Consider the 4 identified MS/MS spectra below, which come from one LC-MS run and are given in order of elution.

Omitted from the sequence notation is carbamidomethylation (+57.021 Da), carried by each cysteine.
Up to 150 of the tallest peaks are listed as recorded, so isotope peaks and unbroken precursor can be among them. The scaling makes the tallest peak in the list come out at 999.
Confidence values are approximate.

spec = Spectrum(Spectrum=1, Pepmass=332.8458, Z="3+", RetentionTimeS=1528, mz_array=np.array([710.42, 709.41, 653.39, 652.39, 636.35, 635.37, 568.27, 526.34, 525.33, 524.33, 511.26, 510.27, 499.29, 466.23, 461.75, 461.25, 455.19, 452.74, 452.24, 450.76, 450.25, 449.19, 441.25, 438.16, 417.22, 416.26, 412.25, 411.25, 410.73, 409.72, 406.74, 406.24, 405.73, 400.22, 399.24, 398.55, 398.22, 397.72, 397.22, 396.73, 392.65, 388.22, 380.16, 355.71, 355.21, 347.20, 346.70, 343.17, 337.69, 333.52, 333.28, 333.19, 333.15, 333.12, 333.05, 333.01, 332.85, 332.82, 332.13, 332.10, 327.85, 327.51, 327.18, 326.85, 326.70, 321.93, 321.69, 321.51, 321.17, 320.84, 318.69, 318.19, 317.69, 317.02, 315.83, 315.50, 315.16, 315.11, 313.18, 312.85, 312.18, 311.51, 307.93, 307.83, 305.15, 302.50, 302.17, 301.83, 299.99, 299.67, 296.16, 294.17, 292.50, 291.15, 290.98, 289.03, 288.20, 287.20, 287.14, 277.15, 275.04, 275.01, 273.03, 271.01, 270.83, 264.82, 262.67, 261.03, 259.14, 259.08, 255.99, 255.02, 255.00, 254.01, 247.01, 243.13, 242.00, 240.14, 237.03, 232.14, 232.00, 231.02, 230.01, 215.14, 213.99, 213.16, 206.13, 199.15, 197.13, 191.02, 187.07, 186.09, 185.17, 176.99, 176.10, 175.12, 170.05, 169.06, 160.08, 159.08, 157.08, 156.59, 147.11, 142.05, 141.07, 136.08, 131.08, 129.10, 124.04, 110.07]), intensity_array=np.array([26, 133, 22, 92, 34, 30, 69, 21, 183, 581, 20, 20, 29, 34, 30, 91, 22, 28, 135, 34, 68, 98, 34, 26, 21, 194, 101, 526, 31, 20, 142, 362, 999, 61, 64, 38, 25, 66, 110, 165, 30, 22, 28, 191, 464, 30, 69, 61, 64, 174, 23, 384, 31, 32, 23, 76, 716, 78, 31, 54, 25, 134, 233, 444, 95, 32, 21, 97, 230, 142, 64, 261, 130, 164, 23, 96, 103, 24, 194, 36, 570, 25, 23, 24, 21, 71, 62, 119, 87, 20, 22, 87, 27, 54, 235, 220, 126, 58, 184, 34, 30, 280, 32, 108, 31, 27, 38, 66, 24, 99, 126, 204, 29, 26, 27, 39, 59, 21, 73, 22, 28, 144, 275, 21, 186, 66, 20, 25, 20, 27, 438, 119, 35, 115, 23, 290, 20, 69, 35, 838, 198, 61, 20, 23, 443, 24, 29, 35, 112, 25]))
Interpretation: GETGQLVHR
Certainty: secure
Precursor mass error: +0.7 ppm
Bonds covered: 7 of 8
Peak identities:
110.07 imm H
156.59 y2(2+)
159.08 a2
160.08 a2 isotope
169.06 b2-H2O
175.12 y1
185.17 internal LV-CO
186.09 internal GQ
187.07 b2
206.13 y3(2+)
213.16 internal LV
262.67 y4(2+)
270.83 y7(3+)
287.14 internal TGQ
294.17 y2-H2O
312.18 y2
313.18 y2 isotope
318.19 y5-NH3(2+)
318.69 y5-NH3(2+) isotope
326.70 y5(2+)
326.85 parent-H2O(3+)
327.18 parent-H2O(3+) isotope
327.51 parent-H2O(3+) 2nd isotope
327.85 parent-H2O(3+) 3rd isotope
346.70 y6-NH3(2+)
347.20 y6-NH3(2+) isotope
355.21 y6(2+)
355.71 y6(2+) isotope
396.73 y7-H2O(2+)
397.22 y7-NH3(2+)
397.72 y7-NH3(2+) isotope
398.22 y7-NH3(2+) 2nd isotope
400.22 internal TGQL
405.73 y7(2+)
406.24 y7(2+) isotope
406.74 y7(2+) 2nd isotope
411.25 y3
412.25 y3 isotope
455.19 b5-H2O
461.25 y8-H2O(2+)
461.75 y8-H2O(2+) isotope
524.33 y4
525.33 y4 isotope
526.34 y4 2nd isotope
568.27 b6-H2O
652.39 y5
653.39 y5 isotope
709.41 y6
710.42 y6 isotope

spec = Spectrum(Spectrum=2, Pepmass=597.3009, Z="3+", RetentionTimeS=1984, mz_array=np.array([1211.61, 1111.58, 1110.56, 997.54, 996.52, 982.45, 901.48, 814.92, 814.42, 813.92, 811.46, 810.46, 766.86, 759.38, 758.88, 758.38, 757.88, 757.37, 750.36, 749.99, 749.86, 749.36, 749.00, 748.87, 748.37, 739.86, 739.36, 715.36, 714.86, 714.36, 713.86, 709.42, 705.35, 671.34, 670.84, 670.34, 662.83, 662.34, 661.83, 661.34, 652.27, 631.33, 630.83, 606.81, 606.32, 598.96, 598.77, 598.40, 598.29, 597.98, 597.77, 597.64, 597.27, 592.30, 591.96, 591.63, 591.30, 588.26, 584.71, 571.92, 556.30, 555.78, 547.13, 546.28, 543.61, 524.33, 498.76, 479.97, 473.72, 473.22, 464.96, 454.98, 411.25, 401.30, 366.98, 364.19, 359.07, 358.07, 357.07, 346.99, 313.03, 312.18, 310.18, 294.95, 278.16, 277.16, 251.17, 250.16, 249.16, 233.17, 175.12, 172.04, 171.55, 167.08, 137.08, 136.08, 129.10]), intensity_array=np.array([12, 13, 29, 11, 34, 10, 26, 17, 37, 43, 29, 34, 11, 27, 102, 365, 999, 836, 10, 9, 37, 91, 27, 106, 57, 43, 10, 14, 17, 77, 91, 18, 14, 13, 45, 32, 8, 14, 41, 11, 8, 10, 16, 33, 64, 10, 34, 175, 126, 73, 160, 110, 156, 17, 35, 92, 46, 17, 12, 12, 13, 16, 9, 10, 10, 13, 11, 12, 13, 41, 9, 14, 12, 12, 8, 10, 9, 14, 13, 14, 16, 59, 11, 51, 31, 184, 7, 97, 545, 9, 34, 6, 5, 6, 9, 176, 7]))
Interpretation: YISSQTNGETGQLVHR
Certainty: secure
Precursor mass error: +3.0 ppm
Bonds covered: 13 of 15
Peak identities:
136.08 imm Y
137.08 imm Y isotope
175.12 y1
249.16 a2
250.16 a2 isotope
251.17 a2 2nd isotope
277.16 b2
278.16 b2 isotope
312.18 y2
364.19 b3
411.25 y3
498.76 y9(2+)
524.33 y4
555.78 y10(2+)
591.30 parent-H2O(3+)
591.63 parent-NH3(3+)
591.96 parent-NH3(3+) isotope
592.30 parent-NH3(3+) 2nd isotope
606.32 y11(2+)
606.81 y11(2+) isotope
661.34 y12-H2O(2+)
661.83 y12-NH3(2+)
662.34 y12-NH3(2+) isotope
670.34 y12(2+)
670.84 y12(2+) isotope
671.34 y12(2+) 2nd isotope
705.35 y13-NH3(2+)
709.42 y6
713.86 y13(2+)
714.36 y13(2+) isotope
714.86 y13(2+) 2nd isotope
715.36 y13(2+) 3rd isotope
748.37 y14-H2O(2+)
748.87 y14-NH3(2+)
757.37 y14(2+)
757.88 y14(2+) isotope
758.38 y14(2+) 2nd isotope
758.88 y14(2+) 3rd isotope
810.46 y7
811.46 y7 isotope
813.92 y15(2+)
814.42 y15(2+) isotope
814.92 y15(2+) 2nd isotope
996.52 y9
1110.56 y10
1211.61 y11

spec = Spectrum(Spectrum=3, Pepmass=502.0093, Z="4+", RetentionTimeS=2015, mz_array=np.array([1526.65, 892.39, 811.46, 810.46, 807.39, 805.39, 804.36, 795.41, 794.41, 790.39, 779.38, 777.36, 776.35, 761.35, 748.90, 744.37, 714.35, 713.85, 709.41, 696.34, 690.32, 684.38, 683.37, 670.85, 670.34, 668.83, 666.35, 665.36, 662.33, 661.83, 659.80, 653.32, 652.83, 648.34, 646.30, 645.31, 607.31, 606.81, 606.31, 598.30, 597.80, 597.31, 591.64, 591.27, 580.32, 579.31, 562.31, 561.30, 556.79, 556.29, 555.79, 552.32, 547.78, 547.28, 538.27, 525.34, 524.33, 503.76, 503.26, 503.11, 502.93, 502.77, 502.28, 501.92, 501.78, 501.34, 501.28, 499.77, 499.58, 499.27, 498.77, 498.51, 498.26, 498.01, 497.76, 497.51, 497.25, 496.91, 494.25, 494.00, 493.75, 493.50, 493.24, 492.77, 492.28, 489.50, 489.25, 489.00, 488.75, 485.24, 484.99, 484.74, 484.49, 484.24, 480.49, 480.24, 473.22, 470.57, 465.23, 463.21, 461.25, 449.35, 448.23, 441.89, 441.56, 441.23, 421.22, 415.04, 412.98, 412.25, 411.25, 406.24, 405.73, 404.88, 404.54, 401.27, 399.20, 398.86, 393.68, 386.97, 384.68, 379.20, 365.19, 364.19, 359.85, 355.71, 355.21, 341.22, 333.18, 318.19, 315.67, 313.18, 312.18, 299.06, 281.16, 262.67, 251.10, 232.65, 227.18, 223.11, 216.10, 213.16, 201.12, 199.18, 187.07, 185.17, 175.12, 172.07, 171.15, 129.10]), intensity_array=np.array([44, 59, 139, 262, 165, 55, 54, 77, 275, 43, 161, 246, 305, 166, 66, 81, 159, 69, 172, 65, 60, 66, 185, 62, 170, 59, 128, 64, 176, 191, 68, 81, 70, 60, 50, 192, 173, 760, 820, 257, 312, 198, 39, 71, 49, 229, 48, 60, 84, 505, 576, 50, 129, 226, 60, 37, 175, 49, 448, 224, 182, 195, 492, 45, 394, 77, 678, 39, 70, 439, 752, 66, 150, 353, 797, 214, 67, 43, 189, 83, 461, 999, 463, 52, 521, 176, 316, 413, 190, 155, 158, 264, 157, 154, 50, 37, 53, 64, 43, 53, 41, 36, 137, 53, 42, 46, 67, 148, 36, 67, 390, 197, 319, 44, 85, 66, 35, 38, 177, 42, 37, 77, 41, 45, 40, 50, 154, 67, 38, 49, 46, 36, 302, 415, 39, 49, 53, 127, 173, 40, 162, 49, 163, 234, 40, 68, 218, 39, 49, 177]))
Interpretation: KSYISSQTNGETGQLVHR
Certainty: secure
Precursor mass error: +2.8 ppm
Bonds covered: 13 of 17
Peak identities:
172.07 internal NG
175.12 y1
185.17 internal LV-CO
187.07 internal GE
201.12 internal IS
213.16 internal LV
216.10 internal SQ
223.11 internal SY-CO
251.10 internal SY
262.67 y4(2+)
281.16 b5-H2O(2+)
312.18 y2
313.18 y2 isotope
341.22 internal QLV
355.21 y6(2+)
355.71 y6(2+) isotope
364.19 internal SYI
379.20 b3
404.54 y11(3+)
404.88 y11(3+) isotope
405.73 y7(2+)
406.24 y7(2+) isotope
411.25 y3
412.25 y3 isotope
448.23 b8(2+)
461.25 y8-H2O(2+)
492.28 b4
497.51 parent-H2O(4+)
497.76 parent-NH3(4+)
498.01 parent-NH3(4+) isotope
498.26 parent-NH3(4+) 2nd isotope
498.51 parent-NH3(4+) 3rd isotope
524.33 y4
525.34 y4 isotope
547.28 y10-NH3(2+)
547.78 y10-NH3(2+) isotope
555.79 y10(2+)
556.29 y10(2+) isotope
556.79 y10(2+) 2nd isotope
561.30 b5-H2O
579.31 b5
580.32 b5 isotope
597.31 y16(3+)
597.80 y11-NH3(2+)
606.31 y11(2+)
606.81 y11(2+) isotope
607.31 y11(2+) 2nd isotope
648.34 b6-H2O
661.83 y12-NH3(2+)
662.33 y12-NH3(2+) isotope
666.35 b6
670.34 y12(2+)
670.85 y12(2+) isotope
709.41 y6
713.85 y13(2+)
794.41 b7
795.41 b7 isotope
805.39 y15-NH3(2+)
810.46 y7
811.46 y7 isotope

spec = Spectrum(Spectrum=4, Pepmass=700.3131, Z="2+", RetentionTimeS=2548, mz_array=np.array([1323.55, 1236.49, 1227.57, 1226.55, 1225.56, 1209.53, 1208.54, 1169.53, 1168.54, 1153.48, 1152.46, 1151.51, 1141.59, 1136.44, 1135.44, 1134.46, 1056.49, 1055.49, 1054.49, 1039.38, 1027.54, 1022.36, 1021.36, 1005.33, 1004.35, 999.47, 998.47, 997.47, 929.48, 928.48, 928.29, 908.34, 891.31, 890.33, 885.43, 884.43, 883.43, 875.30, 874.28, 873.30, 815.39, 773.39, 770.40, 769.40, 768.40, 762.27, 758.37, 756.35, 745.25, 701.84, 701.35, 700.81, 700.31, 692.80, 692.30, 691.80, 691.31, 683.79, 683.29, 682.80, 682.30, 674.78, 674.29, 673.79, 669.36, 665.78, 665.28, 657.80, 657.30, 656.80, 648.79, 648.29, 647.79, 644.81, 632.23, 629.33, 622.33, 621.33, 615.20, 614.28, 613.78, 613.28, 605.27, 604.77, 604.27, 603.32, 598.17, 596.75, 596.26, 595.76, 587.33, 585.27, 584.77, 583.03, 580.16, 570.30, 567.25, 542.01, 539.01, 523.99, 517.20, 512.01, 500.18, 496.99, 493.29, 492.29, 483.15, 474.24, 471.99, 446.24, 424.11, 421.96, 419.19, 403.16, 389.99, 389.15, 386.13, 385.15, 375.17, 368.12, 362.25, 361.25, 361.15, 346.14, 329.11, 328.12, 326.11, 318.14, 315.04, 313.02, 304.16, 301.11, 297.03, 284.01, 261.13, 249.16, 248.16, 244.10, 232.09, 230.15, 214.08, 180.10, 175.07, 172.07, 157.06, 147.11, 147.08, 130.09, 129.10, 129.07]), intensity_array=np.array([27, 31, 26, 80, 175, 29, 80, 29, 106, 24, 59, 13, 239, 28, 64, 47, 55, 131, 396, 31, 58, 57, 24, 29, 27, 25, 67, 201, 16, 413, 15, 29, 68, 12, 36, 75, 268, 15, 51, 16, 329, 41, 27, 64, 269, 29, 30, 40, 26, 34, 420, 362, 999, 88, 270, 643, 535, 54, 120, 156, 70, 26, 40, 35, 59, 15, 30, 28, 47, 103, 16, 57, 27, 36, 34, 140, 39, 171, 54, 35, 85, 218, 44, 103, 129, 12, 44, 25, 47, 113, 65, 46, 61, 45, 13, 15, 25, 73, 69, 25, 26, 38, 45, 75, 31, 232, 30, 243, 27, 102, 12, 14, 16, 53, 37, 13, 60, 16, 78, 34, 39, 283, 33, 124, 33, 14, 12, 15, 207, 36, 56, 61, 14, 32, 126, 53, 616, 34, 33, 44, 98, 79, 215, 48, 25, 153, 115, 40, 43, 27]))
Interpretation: SSGNGNDFEMITK
Certainty: secure
Precursor mass error: +2.2 ppm
Bonds covered: 12 of 12
Peak identities:
129.10 y1-H2O
130.09 y1-NH3
147.08 a2
147.11 y1
157.06 b2-H2O
172.07 internal GN
175.07 b2
214.08 b3-H2O
230.15 y2-H2O
232.09 b3
248.16 y2
249.16 y2 isotope
318.14 a4
328.12 b4-H2O
329.11 b4-NH3
346.14 b4
361.25 y3
362.25 y3 isotope
385.15 b5-H2O
386.13 b5-NH3
403.16 b5
492.29 y4
493.29 y4 isotope
500.18 b6-NH3
517.20 b6
584.77 y10(2+)
585.27 y10(2+) isotope
603.32 y5-H2O
604.27 y11-H2O(2+)
604.77 y11-H2O(2+) isotope
605.27 y11-H2O(2+) 2nd isotope
613.28 y11(2+)
613.78 y11(2+) isotope
614.28 y11(2+) 2nd isotope
615.20 b7-NH3
621.33 y5
622.33 y5 isotope
632.23 b7
647.79 y12-H2O(2+)
648.29 y12-NH3(2+)
648.79 y12-NH3(2+) isotope
656.80 y12(2+)
657.30 y12(2+) isotope
657.80 y12(2+) 2nd isotope
691.31 parent-H2O(2+)
691.80 parent-NH3(2+)
692.30 parent-NH3(2+) isotope
692.80 parent-NH3(2+) 2nd isotope
700.31 parent(2+)
700.81 parent(2+) isotope
762.27 b8-NH3
768.40 y6
769.40 y6 isotope
883.43 y7
884.43 y7 isotope
885.43 y7 2nd isotope
890.33 b9-H2O
891.31 b9-NH3
908.34 b9
997.47 y8
998.47 y8 isotope
999.47 y8 2nd isotope
1022.36 b10-NH3
1039.38 b10
1054.49 y9
1055.49 y9 isotope
1056.49 y9 2nd isotope
1134.46 b11-H2O
1135.44 b11-NH3
1136.44 b11-NH3 isotope
1151.51 y10-NH3
1152.46 b11
1168.54 y10
1169.53 y10 isotope
1225.56 y11
1236.49 b12-NH3

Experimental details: The biological source of the sample is Homo sapiens. Fragmentation: HCD.